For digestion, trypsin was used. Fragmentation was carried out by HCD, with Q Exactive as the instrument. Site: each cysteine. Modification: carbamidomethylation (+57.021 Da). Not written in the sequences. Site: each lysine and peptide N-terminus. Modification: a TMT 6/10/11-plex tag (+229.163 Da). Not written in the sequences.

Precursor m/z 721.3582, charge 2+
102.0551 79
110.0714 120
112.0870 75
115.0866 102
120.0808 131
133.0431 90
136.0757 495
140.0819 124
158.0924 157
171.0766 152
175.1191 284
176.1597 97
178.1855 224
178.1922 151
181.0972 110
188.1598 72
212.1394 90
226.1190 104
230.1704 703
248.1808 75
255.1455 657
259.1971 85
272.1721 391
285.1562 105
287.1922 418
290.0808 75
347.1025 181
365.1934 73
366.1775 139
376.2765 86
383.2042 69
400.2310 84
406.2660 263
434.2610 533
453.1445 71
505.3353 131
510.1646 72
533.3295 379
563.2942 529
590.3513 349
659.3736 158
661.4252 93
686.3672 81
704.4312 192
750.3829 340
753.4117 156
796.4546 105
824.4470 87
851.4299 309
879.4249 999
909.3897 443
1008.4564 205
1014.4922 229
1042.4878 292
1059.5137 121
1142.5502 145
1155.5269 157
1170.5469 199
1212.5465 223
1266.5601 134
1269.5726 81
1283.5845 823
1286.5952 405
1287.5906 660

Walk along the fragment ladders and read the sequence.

The neutral mass calculated from the precursor m/z 721.3582 and charge 2+ is 1440.702 Da.

y ions, from the C-terminus, starting at water plus a proton (19.018):
y1 175.1191: +156.1013 = R
y2 272.1721: +97.0530 = P
y3 400.2310: +128.0589 = Q
y4 563.2942: +163.0632 = Y
y(n) 909.3897: +346.0955 = maybe C(+57.02) + W; order not shown
y(n) 1008.4564: +99.0667 = V
y(n) 1155.5269: +147.0705 = F
Gap from the last y ion to MH+: 286.18 = G with the terminal +229.16

b fragments, read from the N-terminus, starting with one proton (1.007):
b1 287.1922: +286.1849 = G with the terminal +229.16
b2 434.2610: +147.0688 = F
b3 533.3295: +99.0685 = V
b4 590.3513: +57.0218 = G
b5 750.3829: +160.0316 = C(+57.02)
b6 879.4249: +129.0420 = E
b7 1042.4878: +163.0629 = Y
b8 1170.5469: +128.0591 = Q
Last b -> MH+ - H2O (whole peptide): 253.15 = maybe P + R; order not shown

The sequence assigned to this spectrum is GFVGCEYQPR, and its computed mass is 1440.702 Da.

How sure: almost certain
Fragment assignments: 102.0551 -> imm E | 112.0870 -> imm R-NH3 | 120.0808 -> imm F | 133.0431 -> imm C(cam) | 136.0757 -> imm Y | 158.0924 -> y1-NH3 | 175.1191 -> y1 | 226.1190 -> int. QP | 230.1704 -> whole tag | 255.1455 -> y2-NH3 | 259.1971 -> a1 | 272.1721 -> y2 | 287.1922 -> b1 | 290.0808 -> int. CE | 347.1025 -> int. GCE | 383.2042 -> y3-NH3 | 400.2310 -> y3 | 406.2660 -> a2 | 434.2610 -> b2 | 453.1445 -> int. CEY | 505.3353 -> a3 | 510.1646 -> int. GCEY | 533.3295 -> b3 | 563.2942 -> y4 | 590.3513 -> b4 | 750.3829 -> b5 | 851.4299 -> a6 | 879.4249 -> b6 | 909.3897 -> y7 | 1008.4564 -> y8 | 1014.4922 -> a7 | 1042.4878 -> b7 | 1142.5502 -> a8 | 1155.5269 -> y9 | 1170.5469 -> b8